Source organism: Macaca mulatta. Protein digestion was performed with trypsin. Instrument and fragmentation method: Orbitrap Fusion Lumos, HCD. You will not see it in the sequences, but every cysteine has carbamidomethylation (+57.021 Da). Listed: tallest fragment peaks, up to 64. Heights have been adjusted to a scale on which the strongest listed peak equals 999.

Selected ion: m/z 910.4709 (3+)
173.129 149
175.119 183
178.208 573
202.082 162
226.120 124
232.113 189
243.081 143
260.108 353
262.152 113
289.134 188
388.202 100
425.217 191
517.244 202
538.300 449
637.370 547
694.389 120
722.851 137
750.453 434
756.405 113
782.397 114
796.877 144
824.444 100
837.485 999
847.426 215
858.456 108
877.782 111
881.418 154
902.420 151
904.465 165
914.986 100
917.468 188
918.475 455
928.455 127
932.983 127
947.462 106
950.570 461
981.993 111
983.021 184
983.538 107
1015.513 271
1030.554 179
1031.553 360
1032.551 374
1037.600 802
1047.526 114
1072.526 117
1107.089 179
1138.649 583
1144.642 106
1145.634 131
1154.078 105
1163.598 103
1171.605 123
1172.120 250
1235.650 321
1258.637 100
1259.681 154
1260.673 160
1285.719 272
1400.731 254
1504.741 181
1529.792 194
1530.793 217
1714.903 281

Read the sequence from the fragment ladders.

Converting the precursor at m/z 910.4709 (3+) to neutral mass gives 2728.391 Da.

y ladder from the C-terminus, baseline water + proton = 19.018:
y1 175.119: +156.101 = R
y2 262.152: +87.033 = S
y3 425.217: +163.065 = Y
y4 538.300: +113.083 = L/I
y5 637.370: +99.070 = V
y6 750.453: +113.083 = L/I
y7 837.485: +87.032 = S
y8 950.570: +113.085 = L/I
y9 1037.600: +87.030 = S
y10 1138.649: +101.049 = T
y11 1285.719: +147.070 = F
y12 1400.731: +115.012 = D
y13 1529.792: +129.061 = E
y15 1714.903: +185.111 = tentatively G + K, order unknown
From the end of the y ladder to the whole peptide (MH+): 1014.50 = a gap, not read here

Here is the b series, read from the N-terminus and starting from a proton (1.007):
b2 260.108: +259.101 = tentatively C(+57.02) + V, or M + Q, order unknown
b3 388.202: +128.094 = K
b4 517.244: +129.042 = E
b? 902.420: +385.176 = a gap, not read here
b? 1015.513: +113.093 = L/I
b? 1072.526: +57.013 = G

Joining the ladders at b 1072.526 and y 1529.792: 128.09 = K

Result: <259.101>KE<385.176>LGKEDFTSLSLVLYSR, incomplete where a mass is shown. L = Leu or Ile.

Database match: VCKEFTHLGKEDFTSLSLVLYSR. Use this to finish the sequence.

The gap of 259.101 is VC[+57.0215], calculated 259.099.
The gap of 385.176 is FTH, calculated 385.175.
Peptide mass: 2728.389 Da (calculated).

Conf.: firm, 99%
Fragment annotation:
ion	m/z
y1	175.12
a2	232.11
b2	260.11
y2	262.15
internal CK	289.13
b3	388.20
y3	425.22
b4	517.24
y4	538.30
y5	637.37
b12^2	722.85
y6	750.45
y7	837.49
b15-18^2	881.42
b7	902.42
precursor-18^3	904.47
y8	950.57
y17^2	983.02
b8	1015.51
y9	1037.60
b9	1072.53
y19^2	1107.09
y10	1138.65
y20^2	1171.61
y21^2	1235.65
y11	1285.72
y12	1400.73
y13	1529.79
y13 13C	1530.79
y15	1714.90